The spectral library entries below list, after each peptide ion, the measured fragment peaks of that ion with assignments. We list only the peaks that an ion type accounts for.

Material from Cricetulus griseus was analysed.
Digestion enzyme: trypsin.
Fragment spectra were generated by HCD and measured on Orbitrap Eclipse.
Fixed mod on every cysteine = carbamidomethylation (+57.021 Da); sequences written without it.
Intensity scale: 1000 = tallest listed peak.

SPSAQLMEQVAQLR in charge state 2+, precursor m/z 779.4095
157.097 ... 189 "a(2)"
175.119 ... 311 "y(1)"
185.092 ... 216 "b(2)"
254.114 ... 146 "b(3)-18"
272.125 ... 110 "b(3)"
288.203 ... 132 "y(2)"
325.151 ... 204 "b(4)-18"
343.162 ... 104 "b(4)"
384.189 ... 105 "internal PSAQ"
416.262 ... 136 "y(3)"
471.221 ... 271 "b(5)"
487.299 ... 266 "y(4)"
584.301 ... 316 "b(6)"
586.369 ... 153 "y(5)"
714.427 ... 246 "y(6)"
843.468 ... 524 "y(7)"
974.510 ... 1000 "y(8)"
1087.595 ... 845 "y(9)"
1198.626 ... 105 "y(10)-17"
1215.653 ... 493 "y(10)"
1286.690 ... 185 "y(11)"
1373.722 ... 242 "y(12)"
ID confidence: 0.99

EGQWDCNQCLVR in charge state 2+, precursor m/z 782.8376
159.092 ... 357 "Imm-W"
169.061 ... 89 "b(2)-18"
175.119 ... 480 "y(1)"
186.088 ... 154 "internal GQ"
274.121 ... 44 "internal CL"
274.188 ... 163 "y(2)"
297.120 ... 414 "b(3)-18"
302.114 ... 37 "internal WD"
315.130 ... 236 "b(3)"
315.147 ... 150 "internal QW"
387.273 ... 162 "y(3)"
483.199 ... 102 "b(4)-18"
501.209 ... 61 "b(4)"
547.303 ... 272 "y(4)"
598.228 ... 93 "b(5)-18"
617.262 ... 118 "y(9)-17^2"
625.776 ... 72 "y(9)^2"
658.335 ... 56 "y(5)-17"
675.362 ... 202 "y(5)"
680.799 ... 165 "y(10)-18^2"
773.836 ... 44 "parent-18^2"
774.325 ... 45 "parent-17^2"
789.405 ... 331 "y(6)"
932.408 ... 78 "y(7)-17"
949.436 ... 601 "y(7)"
1000.360 ... 38 "b(8)-18"
1047.438 ... 75 "y(8)-17"
1064.463 ... 1000 "y(8)"
1233.520 ... 41 "y(9)-17"
1250.543 ... 681 "y(9)"
ID confidence: 0.99